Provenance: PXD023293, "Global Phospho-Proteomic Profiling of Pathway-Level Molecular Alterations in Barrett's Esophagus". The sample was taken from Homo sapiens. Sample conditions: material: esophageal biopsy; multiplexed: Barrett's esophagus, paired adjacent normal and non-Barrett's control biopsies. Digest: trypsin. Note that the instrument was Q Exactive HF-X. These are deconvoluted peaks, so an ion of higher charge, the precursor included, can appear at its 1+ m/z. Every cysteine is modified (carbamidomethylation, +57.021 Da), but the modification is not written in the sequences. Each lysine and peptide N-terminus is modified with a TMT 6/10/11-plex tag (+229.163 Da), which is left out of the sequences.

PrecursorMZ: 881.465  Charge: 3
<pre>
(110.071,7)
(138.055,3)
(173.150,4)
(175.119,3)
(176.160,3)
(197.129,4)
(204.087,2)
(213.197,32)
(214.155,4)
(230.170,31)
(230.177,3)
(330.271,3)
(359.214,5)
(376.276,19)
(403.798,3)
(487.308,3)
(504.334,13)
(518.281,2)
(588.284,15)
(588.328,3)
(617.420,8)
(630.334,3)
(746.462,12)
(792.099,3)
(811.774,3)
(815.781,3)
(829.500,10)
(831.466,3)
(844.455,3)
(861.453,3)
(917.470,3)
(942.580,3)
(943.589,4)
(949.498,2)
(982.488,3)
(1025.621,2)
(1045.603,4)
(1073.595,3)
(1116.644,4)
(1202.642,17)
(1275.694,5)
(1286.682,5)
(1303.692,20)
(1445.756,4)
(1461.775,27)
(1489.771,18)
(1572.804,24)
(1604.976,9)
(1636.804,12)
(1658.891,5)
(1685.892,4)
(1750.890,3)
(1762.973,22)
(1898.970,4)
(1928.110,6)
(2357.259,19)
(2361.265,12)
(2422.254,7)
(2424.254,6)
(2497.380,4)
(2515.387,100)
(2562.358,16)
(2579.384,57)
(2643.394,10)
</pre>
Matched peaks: 376.276: y1 | 504.334: y2 | 617.420: y3 | 746.462: y4 | 359.214: b1 | 588.284: b3 | 1073.595: b5 | 1202.642: b6 | 1303.692: b7 | 1489.771: b8 | 1636.804: b9 | 487.308: y2-NH3 | 829.500: y5-CH4SO | 942.580: y6-CH4SO | 1572.804: b9-CH4SO | 1685.892: b10-CH4SO | 1045.603: a5 | 1275.694: a7 | 1461.775: a8 | 230.170: tag ion | 943.589: y6-CH4SO+i
Rank 1: ENDKQETWM[Oxidation]LM[Oxidation]ELQK
Reliability: high, 99%
Mods: oxidation on M9 and oxidation on M11; Molecular formula: C106[13C]12H191N24[15N]3O36S2; Intensity explained: 39%; Backbone bonds with an ion: 11 of 14; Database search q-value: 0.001; Protein match: Desmoplakin (DSP, P15924); Position in protein: 660-674; Taxon: Homo sapiens; Measured neutral mass: 2641.373 Da; Order not shown by the fragments: N2-D3, K4-Q5, L10-M11